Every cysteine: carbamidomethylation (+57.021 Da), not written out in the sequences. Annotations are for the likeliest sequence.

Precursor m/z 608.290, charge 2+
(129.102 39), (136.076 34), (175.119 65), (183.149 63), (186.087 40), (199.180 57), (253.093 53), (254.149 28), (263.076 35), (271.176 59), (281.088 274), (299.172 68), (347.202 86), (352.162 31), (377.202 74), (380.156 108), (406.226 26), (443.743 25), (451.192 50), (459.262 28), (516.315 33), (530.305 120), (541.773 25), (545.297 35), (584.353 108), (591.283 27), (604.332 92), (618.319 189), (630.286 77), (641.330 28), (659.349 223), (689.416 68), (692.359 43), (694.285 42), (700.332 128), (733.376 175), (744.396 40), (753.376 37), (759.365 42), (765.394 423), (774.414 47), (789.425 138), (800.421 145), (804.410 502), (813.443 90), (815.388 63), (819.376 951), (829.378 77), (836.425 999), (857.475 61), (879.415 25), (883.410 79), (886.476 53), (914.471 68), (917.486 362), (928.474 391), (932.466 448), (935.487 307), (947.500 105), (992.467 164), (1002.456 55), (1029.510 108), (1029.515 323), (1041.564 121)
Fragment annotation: y1+ +R at 175.119, y3+ +AT at 347.202, y6+ +GVD at 618.319, y7+ +F at 765.394, y8+ +A at 836.425, y9+ +V at 935.487, b2+ +(fo)-DH at 281.088, b3+ +V at 380.156, b4+ +A at 451.192, y9-H2O+ at 917.486, b2-H2O+ at 263.076, a2+ at 253.093, a3+ at 352.162
Proposed peptide: (fo)-DHVAFGVDATR, probability 0.75
Neutral mass: 1214.565 Da

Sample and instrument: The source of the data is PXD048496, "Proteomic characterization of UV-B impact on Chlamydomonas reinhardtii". The sample was obtained from Chlamydomonas reinhardtii. The study examines how UV-B exposure changes the proteome of the green alga Chlamydomonas reinhardtii, with attention to photoprotection and light-harvesting complex proteins. Cells were exposed to UV-B or kept under a UV-B-blocking filter, both under dim white light, for 16 h, in three biological replicates each. Recorded for this sample: material: cells, membrane-enriched pellet; treatment: control (UV-B blocked); time: 16 h; medium: High Salt Medium. Protein cleavage by trypsin. What were the spectra measured on? Q Exactive HF.